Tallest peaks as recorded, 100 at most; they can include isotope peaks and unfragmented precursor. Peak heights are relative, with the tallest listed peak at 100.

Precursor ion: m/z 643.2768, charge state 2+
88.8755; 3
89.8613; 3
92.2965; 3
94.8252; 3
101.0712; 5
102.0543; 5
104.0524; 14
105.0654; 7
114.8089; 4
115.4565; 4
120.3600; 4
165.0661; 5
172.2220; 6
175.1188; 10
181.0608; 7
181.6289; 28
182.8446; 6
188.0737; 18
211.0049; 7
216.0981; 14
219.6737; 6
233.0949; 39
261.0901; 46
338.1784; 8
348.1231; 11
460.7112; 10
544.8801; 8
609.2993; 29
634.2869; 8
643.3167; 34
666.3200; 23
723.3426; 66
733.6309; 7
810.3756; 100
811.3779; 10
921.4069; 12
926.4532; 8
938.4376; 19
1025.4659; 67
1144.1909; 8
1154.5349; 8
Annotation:
101.0712: imm. Q
102.0543: imm. E
104.0524: imm. M
175.1188: y1+
216.0981: int(SQ)
233.0949: a2+
261.0901: b2+
338.1784: y2+
348.1231: b3+
460.7112: y9-H2O++
609.2993: y5+
666.3200: y6+
723.3426: y7+
810.3756: y8+
811.3779: y8+ isotope
921.4069: y9-NH3+
938.4376: y9+
1025.4659: y10+
Candidate sequences:
#1 MESQSGGPSSYR | 99%
Modifications: none; Chemical formula: C51H80N16O21S; Theoretical neutral mass: 1284.5405 Da; Share of listed intensity explained: 71%; Bonds covered: 8 of 11; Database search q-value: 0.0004; Order not fixed by the main ion series: M1-E2, P8-S10

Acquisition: Taxon: Arabidopsis thaliana. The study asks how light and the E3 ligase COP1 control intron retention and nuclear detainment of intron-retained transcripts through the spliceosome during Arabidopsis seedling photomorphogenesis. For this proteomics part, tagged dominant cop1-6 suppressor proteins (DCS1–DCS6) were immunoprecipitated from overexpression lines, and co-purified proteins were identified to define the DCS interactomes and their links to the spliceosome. Conditions of this sample: genotype: DCS3 overexpression (HA tag); treatment: immunoprecipitation bait DCS3 (HA tag). Proteins were subjected to digestion with trypsin. Data were collected with HCD fragmentation on Orbitrap Fusion.